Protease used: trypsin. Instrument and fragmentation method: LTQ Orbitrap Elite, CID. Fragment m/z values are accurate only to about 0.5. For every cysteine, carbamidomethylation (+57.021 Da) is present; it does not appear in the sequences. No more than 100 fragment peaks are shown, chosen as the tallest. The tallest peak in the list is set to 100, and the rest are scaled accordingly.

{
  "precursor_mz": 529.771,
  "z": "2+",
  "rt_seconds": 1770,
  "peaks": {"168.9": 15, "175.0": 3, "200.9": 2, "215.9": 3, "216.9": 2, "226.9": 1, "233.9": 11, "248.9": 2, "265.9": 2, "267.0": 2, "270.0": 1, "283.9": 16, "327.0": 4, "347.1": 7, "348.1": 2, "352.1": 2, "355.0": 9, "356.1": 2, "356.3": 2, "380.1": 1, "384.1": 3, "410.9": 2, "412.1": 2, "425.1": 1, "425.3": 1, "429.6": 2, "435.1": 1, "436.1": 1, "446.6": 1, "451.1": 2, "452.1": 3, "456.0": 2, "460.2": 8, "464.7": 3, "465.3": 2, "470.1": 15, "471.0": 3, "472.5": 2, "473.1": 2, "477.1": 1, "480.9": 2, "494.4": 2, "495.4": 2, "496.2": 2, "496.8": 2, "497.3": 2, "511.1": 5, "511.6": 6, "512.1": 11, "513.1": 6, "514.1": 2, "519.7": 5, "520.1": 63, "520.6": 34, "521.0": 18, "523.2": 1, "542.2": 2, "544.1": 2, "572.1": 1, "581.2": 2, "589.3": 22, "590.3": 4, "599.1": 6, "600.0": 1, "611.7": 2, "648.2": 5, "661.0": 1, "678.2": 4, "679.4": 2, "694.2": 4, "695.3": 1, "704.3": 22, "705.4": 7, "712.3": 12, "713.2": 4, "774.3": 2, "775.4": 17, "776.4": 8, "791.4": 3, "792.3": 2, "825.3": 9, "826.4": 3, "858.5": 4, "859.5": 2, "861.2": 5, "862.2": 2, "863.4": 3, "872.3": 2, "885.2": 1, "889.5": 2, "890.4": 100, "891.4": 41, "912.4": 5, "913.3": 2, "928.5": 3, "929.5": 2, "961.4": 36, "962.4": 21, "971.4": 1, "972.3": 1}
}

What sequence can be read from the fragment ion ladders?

The precursor m/z of 529.771 at charge 2+ translates to a neutral mass of 1057.527 Da.

y series read C-terminus first; origin at water plus a proton (19.018):
y2 233.9: +214.9 = a gap, perhaps K/Q + S, or N + T
y3 347.1: +113.2 = L/I
y4 460.2: +113.1 = L/I
y5 589.3: +129.1 = E
y6 704.3: +115.0 = D
y7 775.4: +71.1 = A
y8 890.4: +115.0 = D
y9 961.4: +71.0 = A
Remaining mass between the last y ion and MH+: 97.1 = P

Take a proton (1.007) as the start and read the b series from the N-terminus:
b2 168.9: +167.9 = a gap, perhaps A + P
b3 283.9: +115.0 = D
b4 355.0: +71.1 = A
b5 470.1: +115.1 = D
b6 599.1: +129.0 = E
b7 712.3: +113.2 = L/I
b8 825.3: +113.0 = L/I
b9 912.4: +87.1 = S
Remaining mass between the last b ion and MH+ - H2O: 128.1 = K/Q

Peptide matched to the spectrum: PADADEIISK, computed mass 1057.529 Da. Caveat: nothing in these steps tells L from I or K from Q.

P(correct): 0.99
Peak identities:
233.9	y2
347.1	y3
460.2	y4
589.3	y5
704.3	y6
775.4	y7
890.4	y8
961.4	y9
168.9	b2
283.9	b3
355.0	b4
470.1	b5
599.1	b6
712.3	b7
825.3	b8
912.4	b9
452.1	b5-H2O
581.2	b6-H2O
694.2	b7-H2O
327.0	a4
520.6	precursor-H2O²⁺
356.1	b4+i
471.0	b5+i
590.3	y5+i
600.0	b6+i
695.3	b7-H2O+i
705.4	y6+i
713.2	b7+i
776.4	y7+i
826.4	b8+i
891.4	y8+i
913.3	b9+i
962.4	y9+i